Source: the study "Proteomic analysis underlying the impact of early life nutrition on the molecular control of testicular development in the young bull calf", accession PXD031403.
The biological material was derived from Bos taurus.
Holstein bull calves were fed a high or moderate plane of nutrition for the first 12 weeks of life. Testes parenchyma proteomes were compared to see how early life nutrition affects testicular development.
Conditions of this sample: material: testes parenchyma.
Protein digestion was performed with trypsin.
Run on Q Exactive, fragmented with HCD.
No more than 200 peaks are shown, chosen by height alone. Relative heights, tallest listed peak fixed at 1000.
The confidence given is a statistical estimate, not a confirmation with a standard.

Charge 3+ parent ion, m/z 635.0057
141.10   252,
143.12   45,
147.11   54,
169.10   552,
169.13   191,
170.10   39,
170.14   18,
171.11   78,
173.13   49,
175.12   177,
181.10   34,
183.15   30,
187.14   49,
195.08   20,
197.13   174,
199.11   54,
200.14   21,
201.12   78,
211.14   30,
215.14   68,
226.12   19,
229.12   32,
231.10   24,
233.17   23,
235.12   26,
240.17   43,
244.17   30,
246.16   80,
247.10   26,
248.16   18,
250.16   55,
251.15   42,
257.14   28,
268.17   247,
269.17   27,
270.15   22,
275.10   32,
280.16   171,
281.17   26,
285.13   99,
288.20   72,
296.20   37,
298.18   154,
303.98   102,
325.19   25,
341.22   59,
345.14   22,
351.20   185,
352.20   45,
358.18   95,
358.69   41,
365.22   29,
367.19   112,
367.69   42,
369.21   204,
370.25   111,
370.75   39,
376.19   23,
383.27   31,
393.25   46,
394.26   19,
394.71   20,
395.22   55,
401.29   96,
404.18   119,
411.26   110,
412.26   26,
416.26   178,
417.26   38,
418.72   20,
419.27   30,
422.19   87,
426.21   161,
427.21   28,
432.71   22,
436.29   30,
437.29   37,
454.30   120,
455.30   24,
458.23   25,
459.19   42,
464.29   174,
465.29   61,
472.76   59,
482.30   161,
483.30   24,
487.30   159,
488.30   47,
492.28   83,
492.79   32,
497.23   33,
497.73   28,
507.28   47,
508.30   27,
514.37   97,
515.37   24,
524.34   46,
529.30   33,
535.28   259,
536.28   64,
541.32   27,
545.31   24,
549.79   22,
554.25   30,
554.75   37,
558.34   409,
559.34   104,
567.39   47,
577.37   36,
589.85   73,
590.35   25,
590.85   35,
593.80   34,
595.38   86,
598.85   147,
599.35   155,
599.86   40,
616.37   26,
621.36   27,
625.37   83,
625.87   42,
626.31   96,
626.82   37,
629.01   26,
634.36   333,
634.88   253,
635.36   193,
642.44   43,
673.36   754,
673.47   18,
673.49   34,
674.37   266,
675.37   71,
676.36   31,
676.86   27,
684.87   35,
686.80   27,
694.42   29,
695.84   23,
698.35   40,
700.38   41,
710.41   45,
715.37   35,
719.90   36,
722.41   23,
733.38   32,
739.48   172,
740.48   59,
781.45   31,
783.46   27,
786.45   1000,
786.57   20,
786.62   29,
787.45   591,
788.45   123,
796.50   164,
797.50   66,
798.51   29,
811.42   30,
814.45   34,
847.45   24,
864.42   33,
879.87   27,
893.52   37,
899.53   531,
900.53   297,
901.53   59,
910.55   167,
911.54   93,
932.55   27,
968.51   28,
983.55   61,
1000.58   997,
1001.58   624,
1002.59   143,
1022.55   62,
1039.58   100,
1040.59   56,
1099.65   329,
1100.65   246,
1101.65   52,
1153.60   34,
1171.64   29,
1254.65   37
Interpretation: HFHIPTMENGPQLILR (99%)
Chemical formula: C86H135N25O22S | Error: +1.0 ppm | Backbone bonds with an ion: 13 of 15 | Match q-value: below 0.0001 | From protein: Branched-chain-amino-acid aminotransferase, mitochondrial (BCAT2, Q5EA40) | Position in protein: 357-372 | Taxon: Bos taurus | Residues whose order the peaks leave open: H1-F2, P5-T6
Annotation:
b4 535.28
y1 175.12
y6 739.48
y8 910.55
y7 796.50
b3-18 404.18
b6^2 367.19
y9 1039.58
b2 285.13
y4 514.37
y3 401.29
b6-18^2 358.18
b3 422.19
y2 288.20
y7 iso1 797.50
b4 iso1 536.28
y9-17 1022.55
y6 iso1 740.48
y9 iso1 1040.59
a4 507.28
y5 642.44
b6^2 iso1 367.69
b6-18^2 iso1 358.69
y11-17 1254.65
y8-17 893.52
b9^2 iso1 554.75
b6-18 715.37
y12^2 684.87
y10-17 1153.60
b7 864.42
b8^2 497.23
b6 733.38
b9^2 554.25
a2 257.14
b8^2 iso1 497.73
b12-17^2 686.80
precursor-18^3 629.01
y4 iso1 515.37
b7^2 432.71
Looks chimeric with: APVTLLDAAGLAR [z=2] - b2 169.10, y2 246.16, b3 268.17, b4 369.21, y4 416.26, b5 482.30, y5 487.30, y6 558.34, b6 595.38, y7 673.36, b7 710.41, b8 781.45, y8 786.45, y9 899.53, y10 1000.58, y11 1099.65